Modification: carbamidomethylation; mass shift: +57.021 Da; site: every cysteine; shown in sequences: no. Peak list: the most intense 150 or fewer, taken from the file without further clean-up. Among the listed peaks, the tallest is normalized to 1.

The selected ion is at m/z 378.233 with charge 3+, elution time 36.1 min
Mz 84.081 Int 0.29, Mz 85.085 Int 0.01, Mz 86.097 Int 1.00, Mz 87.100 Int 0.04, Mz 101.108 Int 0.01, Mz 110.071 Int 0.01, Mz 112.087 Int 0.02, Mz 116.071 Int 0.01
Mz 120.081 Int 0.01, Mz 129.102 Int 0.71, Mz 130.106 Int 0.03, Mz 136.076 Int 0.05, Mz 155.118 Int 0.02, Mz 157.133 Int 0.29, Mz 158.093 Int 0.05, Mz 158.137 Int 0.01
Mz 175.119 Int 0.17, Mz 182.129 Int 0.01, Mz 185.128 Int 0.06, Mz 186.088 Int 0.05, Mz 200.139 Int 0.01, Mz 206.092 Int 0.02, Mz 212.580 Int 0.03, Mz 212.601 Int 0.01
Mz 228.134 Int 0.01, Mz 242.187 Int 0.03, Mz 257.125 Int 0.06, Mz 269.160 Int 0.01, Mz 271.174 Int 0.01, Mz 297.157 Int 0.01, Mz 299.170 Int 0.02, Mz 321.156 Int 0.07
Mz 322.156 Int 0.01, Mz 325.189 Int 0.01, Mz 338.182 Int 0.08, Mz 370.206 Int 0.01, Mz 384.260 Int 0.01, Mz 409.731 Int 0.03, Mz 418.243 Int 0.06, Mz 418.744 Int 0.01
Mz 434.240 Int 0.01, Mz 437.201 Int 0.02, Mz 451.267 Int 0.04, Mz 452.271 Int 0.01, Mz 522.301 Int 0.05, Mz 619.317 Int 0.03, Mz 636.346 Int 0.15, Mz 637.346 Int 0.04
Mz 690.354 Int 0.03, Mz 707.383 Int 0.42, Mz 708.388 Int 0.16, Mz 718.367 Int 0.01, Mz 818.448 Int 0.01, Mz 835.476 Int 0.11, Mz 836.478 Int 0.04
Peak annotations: 84.081 is imm K-NH3, 85.085 is imm K-NH3 iso1, 86.097 is imm L/I, 87.100 is imm L/I iso1, 101.108 is imm K, 112.087 is imm R-NH3, 136.076 is imm Y, 157.133 is a2, 158.093 is y1-NH3, 158.137 is a2 iso1, 175.119 is y1, 185.128 is b2, 186.088 is int(AN), 200.139 is int(KA), 242.187 is int(LK), 257.125 is int(ANA), 299.170 is int(NAL), 321.156 is y2-NH3, 338.182 is y2, 370.206 is int(ANAL), 384.260 is int(ALKA), 409.731 is y7-NH3^2+, 418.243 is y7^2+, 418.744 is y7^2+ iso1, 434.240 is y3-NH3, 451.267 is y3, 452.271 is y3 iso1, 522.301 is y4, 619.317 is y5-NH3, 636.346 is y5, 637.346 is y5 iso1, 690.354 is y6-NH3, 707.383 is y6, 708.388 is y6 iso1, 818.448 is y7-NH3, 835.476 is y7, 836.478 is y7 iso1
Match: LALKANALYR
Certainty: confident
Elemental formula: C52H89N15O13; Calculated mass: 1131.6764 Da; Measured neutral mass: 1131.677 Da; Stretches of unproven order: L1-A2

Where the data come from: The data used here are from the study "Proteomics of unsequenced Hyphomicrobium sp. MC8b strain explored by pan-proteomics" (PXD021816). This sample is of Hyphomicrobium sp. MC8b origin. The sample: strain: MC8b; material: cells; medium: mineral minimal medium; time: exponential phase; genome: PRJEB40967. Protein digestion was performed with trypsin. Recorded on Q Exactive HF.